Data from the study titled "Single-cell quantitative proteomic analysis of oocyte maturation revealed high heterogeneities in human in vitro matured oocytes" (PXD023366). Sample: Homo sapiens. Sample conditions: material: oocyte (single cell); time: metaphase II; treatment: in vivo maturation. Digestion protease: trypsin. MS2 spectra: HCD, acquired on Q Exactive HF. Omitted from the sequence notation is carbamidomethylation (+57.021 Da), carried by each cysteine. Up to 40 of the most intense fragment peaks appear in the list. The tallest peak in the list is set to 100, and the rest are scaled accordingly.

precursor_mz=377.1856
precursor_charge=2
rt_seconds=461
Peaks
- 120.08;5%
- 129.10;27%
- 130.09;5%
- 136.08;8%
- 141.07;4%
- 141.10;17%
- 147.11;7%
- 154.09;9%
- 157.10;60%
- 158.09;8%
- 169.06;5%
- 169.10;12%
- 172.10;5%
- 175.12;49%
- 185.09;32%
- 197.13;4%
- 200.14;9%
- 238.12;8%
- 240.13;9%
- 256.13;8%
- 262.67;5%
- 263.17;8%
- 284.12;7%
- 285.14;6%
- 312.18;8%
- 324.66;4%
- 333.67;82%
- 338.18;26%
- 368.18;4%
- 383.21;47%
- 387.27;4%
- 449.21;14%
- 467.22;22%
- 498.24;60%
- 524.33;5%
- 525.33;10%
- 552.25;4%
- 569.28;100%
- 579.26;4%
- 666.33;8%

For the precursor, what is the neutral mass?
752.357 Da [(m/z − 1.00728) × 2].

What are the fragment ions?
mz,ion
175.12,y1
312.18,y2
383.21,y3
498.24,y4
569.28,y5
285.14,y5²⁺
666.33,y6
333.67,y6²⁺
185.09,b2
256.13,b3
158.09,y1-NH3
552.25,y5-NH3
324.66,y6-H2O²⁺
238.12,b3-H2O
157.10,a2
368.18,p-H2O²⁺
141.10,int. PA-CO
169.10,int. PA
284.12,int. PAD

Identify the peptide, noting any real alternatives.
SPADAHR - 0.99

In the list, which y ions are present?
y1, y2, y3, y4, y5 and y6.

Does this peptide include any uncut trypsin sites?
Zero missed sites.

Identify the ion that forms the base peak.
m/z 569.28, ion y5, the last 5 residues (ADAHR), charge 1+.

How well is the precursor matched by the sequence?
Referenced to the computed m/z of 377.1856, the error is +0.1 ppm.